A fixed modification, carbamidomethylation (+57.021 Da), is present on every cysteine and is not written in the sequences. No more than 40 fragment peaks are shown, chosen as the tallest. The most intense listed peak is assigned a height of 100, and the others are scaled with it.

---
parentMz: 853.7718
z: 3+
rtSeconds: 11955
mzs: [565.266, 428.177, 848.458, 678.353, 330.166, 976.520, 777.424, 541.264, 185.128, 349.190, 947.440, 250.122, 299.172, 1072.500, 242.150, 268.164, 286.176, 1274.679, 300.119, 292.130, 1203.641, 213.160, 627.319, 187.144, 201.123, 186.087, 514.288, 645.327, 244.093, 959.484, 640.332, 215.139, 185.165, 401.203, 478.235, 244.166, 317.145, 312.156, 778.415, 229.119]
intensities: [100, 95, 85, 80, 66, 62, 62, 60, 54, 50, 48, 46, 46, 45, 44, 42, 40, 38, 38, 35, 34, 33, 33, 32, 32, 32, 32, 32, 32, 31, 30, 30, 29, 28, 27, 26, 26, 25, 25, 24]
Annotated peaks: nothing assigned
Putative IDs: no reliable match
Measured neutral mass: 2558.294 Da

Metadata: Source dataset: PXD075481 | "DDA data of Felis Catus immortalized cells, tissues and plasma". The sample material stems from Felis catus. The protein sample was treated with trypsin for digestion. MS/MS on Q Exactive HF, fragmentation by HCD.